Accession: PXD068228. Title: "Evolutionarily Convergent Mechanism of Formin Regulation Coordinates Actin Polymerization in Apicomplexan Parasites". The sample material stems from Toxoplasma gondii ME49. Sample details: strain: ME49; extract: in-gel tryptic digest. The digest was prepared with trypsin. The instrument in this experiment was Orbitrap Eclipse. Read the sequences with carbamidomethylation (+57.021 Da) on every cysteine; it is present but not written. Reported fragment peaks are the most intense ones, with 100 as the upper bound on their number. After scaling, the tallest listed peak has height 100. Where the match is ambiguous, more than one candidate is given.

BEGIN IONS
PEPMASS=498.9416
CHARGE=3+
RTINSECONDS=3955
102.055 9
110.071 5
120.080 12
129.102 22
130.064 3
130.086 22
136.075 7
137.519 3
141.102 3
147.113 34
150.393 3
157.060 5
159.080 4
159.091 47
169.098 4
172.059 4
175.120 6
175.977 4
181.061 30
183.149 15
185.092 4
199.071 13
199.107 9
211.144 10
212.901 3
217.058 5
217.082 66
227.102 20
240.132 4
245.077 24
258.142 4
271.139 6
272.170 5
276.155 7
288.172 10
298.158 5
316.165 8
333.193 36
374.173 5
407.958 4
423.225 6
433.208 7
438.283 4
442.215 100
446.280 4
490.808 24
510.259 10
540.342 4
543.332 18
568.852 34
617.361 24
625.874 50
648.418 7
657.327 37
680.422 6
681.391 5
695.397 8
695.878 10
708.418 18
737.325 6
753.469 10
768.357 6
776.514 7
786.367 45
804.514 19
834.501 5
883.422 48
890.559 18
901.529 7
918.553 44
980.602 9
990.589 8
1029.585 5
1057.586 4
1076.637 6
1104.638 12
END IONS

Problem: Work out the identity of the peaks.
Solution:
- 102.06: Imm-E
- 129.10: y1-H2O
- 130.09: y1-NH3
- 147.11: y1
- 159.09: Imm-W
- 217.08: a2
- 245.08: b2
- 271.14: internal NGV
- 272.17: y4++
- 316.17: y2-NH3
- 333.19: y2
- 438.28: internal ARPL
- 446.28: y3
- 490.81: y8++
- 540.34: y9++
- 543.33: y4
- 568.85: y10++
- 617.36: y11-NH3++
- 625.87: y11++
- 681.39: y12-H2O++
- 753.47: y6
- 980.60: y8

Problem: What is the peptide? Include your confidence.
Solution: DENGVARPLPLWK - 99%

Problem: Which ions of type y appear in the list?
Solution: y1, y2, y3, y4, y6, y8, y9, y10 and y11.

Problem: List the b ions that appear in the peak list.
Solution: b2.

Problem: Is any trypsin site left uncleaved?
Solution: No.

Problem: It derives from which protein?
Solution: 2-oxoglutarate/malate translocase OMT (OMT, A0A125YNC4), residues 119 to 131.